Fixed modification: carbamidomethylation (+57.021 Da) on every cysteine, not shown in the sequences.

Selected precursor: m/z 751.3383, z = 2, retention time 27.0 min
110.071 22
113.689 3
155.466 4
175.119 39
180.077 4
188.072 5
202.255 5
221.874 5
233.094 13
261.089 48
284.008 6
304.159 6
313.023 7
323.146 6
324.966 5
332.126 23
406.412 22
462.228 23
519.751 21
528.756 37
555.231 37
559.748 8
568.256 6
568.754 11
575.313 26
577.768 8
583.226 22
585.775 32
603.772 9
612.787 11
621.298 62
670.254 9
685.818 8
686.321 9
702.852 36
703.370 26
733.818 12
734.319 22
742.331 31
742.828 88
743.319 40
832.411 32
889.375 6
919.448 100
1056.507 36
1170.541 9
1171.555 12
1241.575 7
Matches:
#1 MEANHSEQLSAER, 0.99
Matched intensity: 77%
From protein: Beta-taxilin (TXLNB, Q8N3L3)
Position in protein: 1-13
Organism: Homo sapiens
Order taken from the database: S10-A11
Matched peaks: 110.071 -> imm(H) | 175.119 -> y1 | 233.094 -> a2 | 261.089 -> b2 | 304.159 -> y2 | 323.146 -> internal ANH | 332.126 -> b3 | 462.228 -> y4 | 519.751 -> y9-H2O^2 | 528.756 -> y9^2 | 555.231 -> b10-H2O^2 | 575.313 -> y5 | 583.226 -> b5 | 585.775 -> y10^2 | 612.787 -> y11-NH3^2 | 621.298 -> y11^2 | 670.254 -> b6 | 685.818 -> y12^2 | 686.321 -> y12^2+i | 703.370 -> y6 | 742.331 -> prec-H2O^2 | 742.828 -> prec-NH3^2 | 832.411 -> y7 | 919.448 -> y8 | 1056.507 -> y9 | 1170.541 -> y10 | 1241.575 -> y11

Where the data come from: Sample from Homo sapiens. Peptides were generated by digestion with trypsin. Fragmentation method: HCD.